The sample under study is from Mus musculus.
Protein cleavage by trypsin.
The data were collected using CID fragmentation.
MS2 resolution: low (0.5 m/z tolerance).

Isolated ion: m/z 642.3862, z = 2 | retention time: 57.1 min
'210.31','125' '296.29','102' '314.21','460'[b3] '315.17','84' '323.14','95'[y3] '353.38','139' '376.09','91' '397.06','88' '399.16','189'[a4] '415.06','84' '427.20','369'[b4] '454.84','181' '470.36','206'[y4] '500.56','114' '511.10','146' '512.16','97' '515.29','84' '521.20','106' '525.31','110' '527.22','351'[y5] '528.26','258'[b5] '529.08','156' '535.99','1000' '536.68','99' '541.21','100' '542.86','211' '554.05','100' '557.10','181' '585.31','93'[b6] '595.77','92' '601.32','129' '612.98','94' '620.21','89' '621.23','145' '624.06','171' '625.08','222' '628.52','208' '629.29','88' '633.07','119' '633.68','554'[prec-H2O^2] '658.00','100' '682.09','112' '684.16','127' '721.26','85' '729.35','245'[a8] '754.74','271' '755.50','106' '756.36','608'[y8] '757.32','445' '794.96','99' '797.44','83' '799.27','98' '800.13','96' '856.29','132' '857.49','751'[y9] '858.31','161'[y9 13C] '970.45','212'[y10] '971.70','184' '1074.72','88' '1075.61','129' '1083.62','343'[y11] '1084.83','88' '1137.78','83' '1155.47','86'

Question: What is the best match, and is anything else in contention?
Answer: SILITGATGFLGK(+6), 0.99

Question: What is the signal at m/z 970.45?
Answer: Identity of m/z 970.45: y10 - the last 10 residues (ITGATGFLGK), charge 1+.